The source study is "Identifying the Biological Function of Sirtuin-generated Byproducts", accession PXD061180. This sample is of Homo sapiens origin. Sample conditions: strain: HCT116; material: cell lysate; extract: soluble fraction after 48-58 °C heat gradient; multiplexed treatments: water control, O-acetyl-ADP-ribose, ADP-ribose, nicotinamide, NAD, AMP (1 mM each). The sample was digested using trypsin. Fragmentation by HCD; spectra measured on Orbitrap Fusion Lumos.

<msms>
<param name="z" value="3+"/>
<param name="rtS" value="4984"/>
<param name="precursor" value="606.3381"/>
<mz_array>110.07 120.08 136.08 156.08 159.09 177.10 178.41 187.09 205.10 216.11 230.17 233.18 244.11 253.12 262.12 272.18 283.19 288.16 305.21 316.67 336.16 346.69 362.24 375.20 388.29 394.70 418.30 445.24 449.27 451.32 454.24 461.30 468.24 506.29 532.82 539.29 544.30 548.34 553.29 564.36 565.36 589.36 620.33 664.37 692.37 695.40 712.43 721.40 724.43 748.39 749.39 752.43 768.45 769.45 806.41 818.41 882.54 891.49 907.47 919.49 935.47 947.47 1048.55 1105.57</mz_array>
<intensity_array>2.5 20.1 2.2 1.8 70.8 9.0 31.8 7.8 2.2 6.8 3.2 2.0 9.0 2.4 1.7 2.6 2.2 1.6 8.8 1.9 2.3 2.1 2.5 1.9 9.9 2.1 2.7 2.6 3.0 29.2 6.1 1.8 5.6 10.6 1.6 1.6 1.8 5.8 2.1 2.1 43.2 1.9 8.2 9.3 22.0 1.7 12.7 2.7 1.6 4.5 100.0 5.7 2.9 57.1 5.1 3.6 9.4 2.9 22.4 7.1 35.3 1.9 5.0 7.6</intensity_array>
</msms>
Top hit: [+304.2071]-GSGWGWLGFNK[+304.2071] - 99%
Modified residues: a TMTpro tag on the N-terminus and a TMTpro tag on K11; Monoisotopic mass: 1815.9917 Da; Explained intensity: 78%; Backbone bonds with an ion: 10 of 10; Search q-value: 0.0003; From protein: Superoxide dismutase [Mn], mitochondrial (SOD2, P04179); Protein's organism: Homo sapiens; Order taken from the database: none
Fragment annotation:
120.08 immonium F
159.09 immonium W
177.10 GF-28 internal
205.10 GF internal
216.11 GW-28 internal
244.11 GW internal
262.12 FN internal
283.19 y2(2+)
305.21 cleaved tag
362.24 b1
449.27 b2
451.32 y1
506.29 b3
548.34 y2-17
565.36 y2
664.37 a4
692.37 b4
695.40 y3-17
712.43 y3
721.40 a5
749.39 b5
752.43 y4-17
769.45 y4
882.54 y5
907.47 a6
935.47 b6
1048.55 b7
1105.57 b8